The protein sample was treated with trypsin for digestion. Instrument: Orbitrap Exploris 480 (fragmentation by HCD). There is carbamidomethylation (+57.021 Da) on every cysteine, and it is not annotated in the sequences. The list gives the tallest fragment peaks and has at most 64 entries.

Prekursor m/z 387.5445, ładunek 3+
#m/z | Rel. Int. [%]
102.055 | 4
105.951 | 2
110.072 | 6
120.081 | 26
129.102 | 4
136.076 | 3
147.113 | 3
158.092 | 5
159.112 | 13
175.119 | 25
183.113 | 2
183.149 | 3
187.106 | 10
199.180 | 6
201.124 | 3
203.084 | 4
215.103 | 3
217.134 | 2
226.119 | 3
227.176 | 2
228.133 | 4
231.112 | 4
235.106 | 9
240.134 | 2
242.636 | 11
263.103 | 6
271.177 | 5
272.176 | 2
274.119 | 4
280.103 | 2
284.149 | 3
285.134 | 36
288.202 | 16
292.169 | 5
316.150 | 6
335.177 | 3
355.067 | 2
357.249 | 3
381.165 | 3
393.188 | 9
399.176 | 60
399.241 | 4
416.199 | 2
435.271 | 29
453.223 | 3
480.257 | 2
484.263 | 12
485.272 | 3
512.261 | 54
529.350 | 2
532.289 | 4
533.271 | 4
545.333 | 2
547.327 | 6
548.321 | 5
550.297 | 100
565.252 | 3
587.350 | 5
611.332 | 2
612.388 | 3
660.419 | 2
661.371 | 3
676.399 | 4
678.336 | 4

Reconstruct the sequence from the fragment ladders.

Precursor m/z 387.5445 at 3+ works out to 1159.612 Da neutral mass.

y ions read from the C-terminal end; the starting point is water plus a proton (19.018):
y1 175.119: +156.101 = R
y2 288.202: +113.083 = L/I
y3 435.271: +147.069 = F
y4 550.297: +115.026 = D
Gap between the last y ion and the whole peptide (MH+): 610.32 = a gap (residues unknown)

b ions: N-terminus first, starting mass one proton (1.007):
b2 285.134: +284.127 = possibly F + H
b3 399.176: +114.042 = N
b4 512.261: +113.085 = L/I
b5 611.332: +99.071 = V

These steps get as far as <gap 284.127>NLVDFLR, leaving the gaps open. L stands for leucine or isoleucine, which have the same mass.

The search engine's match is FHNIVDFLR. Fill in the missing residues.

284.127 Da is FH, whose residues add up to 284.127.
The whole peptide comes to 1159.614 Da, against 1159.612 measured.

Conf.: 0.99
Peak annotations: 110.07 = Imm-H; 120.08 = Imm-F; 158.09 = y1-NH3; 175.12 = y1; 187.11 = internal VD-CO; 215.10 = internal VD; 228.13 = internal NI; 235.11 = internal DF-CO; 263.10 = internal DF; 271.18 = y2-NH3; 285.13 = b2; 288.20 = y2; 381.17 = b3-H2O; 399.18 = b3; 435.27 = y3; 484.26 = a4; 512.26 = b4; 532.29 = y4-H2O; 533.27 = y4-NH3; 550.30 = y4; 611.33 = b5